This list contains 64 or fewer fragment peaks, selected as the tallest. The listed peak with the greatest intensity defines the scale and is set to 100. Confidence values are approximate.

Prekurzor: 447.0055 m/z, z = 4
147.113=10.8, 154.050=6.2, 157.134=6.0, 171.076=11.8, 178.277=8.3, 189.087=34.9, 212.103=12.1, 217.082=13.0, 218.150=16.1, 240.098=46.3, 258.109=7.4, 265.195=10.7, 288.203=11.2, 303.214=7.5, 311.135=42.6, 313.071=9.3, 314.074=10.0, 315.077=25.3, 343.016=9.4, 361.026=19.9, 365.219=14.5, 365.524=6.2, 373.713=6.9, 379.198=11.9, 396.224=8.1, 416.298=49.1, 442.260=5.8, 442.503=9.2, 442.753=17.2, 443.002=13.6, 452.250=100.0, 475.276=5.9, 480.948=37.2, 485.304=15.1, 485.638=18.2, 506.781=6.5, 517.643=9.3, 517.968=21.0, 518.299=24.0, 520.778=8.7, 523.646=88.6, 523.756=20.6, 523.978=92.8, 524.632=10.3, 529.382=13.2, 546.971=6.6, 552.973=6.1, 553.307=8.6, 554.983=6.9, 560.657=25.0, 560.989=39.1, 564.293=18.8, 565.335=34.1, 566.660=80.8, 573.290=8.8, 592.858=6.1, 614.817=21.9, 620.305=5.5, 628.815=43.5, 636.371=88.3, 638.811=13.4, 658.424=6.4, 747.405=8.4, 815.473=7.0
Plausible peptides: {"SEDRLERLQEILRK": 0.99}
Mods: none
Formula: C75H133N25O25
Explained intensity: 41%
Order not shown by the fragments: R4-L5, E6-Q9
Matched peaks: {"y1": 147.11, "a2": 189.09, "b2": 217.08, "y4²⁺": 265.20, "y2": 303.21, "y3": 416.30, "parent-H2O⁴⁺": 442.50, "parent-NH3⁴⁺": 442.75, "parent-NH3⁴⁺ iso1": 443.00, "y11³⁺": 485.30, "y11³⁺ iso1": 485.64, "y12³⁺": 523.65, "y12³⁺ iso1": 523.98, "y4": 529.38, "b13³⁺": 546.97, "b9²⁺": 564.29, "y13³⁺": 566.66, "y9²⁺": 592.86, "b10-NH3²⁺": 620.31, "b10²⁺": 628.82, "y5": 658.42}

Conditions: The study's record names Homo sapiens and Mus musculus. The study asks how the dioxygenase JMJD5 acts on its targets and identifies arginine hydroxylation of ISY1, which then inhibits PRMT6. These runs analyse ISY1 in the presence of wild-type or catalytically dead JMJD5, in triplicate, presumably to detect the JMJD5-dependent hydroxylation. Conditions of this sample: genotype: JMJD5 catalytically dead mutant. Digestion: trypsin. MS instrument: Orbitrap Fusion Lumos | fragmentation: HCD.